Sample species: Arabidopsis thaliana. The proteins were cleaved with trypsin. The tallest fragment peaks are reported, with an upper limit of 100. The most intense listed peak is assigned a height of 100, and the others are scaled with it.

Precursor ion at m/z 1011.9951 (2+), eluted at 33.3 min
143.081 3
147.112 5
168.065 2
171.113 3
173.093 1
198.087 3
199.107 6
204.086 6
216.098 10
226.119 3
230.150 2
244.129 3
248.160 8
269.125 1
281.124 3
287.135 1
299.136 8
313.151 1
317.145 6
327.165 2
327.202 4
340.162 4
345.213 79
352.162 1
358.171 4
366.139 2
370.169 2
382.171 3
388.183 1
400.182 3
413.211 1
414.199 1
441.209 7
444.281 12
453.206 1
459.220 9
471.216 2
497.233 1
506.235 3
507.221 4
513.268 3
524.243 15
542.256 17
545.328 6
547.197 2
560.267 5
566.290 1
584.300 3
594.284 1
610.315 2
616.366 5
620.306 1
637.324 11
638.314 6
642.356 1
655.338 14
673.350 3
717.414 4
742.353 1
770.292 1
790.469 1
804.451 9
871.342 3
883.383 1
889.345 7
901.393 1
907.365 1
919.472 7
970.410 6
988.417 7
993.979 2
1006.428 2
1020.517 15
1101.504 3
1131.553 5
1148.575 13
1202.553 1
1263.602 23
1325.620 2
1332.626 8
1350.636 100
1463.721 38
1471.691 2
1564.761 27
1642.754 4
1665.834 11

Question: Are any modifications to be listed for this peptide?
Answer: No, there is none to report.

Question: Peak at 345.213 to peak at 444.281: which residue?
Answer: The observed gap, 99.068, agrees with the residue mass of valine (V), 99.068.

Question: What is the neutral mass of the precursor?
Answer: Using (m/z − 1.00728) × 2, the mass is 2021.976 Da.

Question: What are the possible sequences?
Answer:
  AATNTTISDQTDSTATVPTK (0.99)

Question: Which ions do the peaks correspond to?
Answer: 1350.64 -> y13; 345.21 -> y3; 1463.72 -> y14; 1564.76 -> y15; 1263.60 -> y12; 542.26 -> b6-18; 1020.52 -> y10; 655.34 -> b7-18; 1148.58 -> y11; 444.28 -> y4; 216.10 -> internal-TN; 459.22 -> b5; 804.45 -> y8; 299.14 -> internal-TNT-18; 248.16 -> y2; 1332.63 -> y13-18; 919.47 -> y9; 441.21 -> b5-18; 199.11 -> internal-PT; 545.33 -> y5; 317.15 -> internal-TNT; 147.11 -> y1; 1131.55 -> y11-17; 616.37 -> y6; 560.27 -> b6; 717.41 -> y7; 340.16 -> b4-18; 358.17 -> b4; 327.20 -> y3-18; 673.35 -> b7; 226.12 -> b3-18; 244.13 -> b3; 171.11 -> internal-PT-28; 143.08 -> b2; 198.09 -> internal-TN-18; 230.15 -> y2-18; 388.18 -> internal-ATNT; 287.14 -> internal-ATN; 269.13 -> internal-ATN-18; 173.09 -> internal-AT

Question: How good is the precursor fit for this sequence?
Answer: The error is +0.2 ppm relative to the theoretical m/z of 1011.9949.

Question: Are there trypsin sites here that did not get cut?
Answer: None were missed.

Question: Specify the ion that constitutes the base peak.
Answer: What appears at m/z 1350.636 is y13, namely the last 13 residues (SDQTDSTATVPTK), charge 1+.

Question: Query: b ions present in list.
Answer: b2, b3, b4, b5, b6 and b7.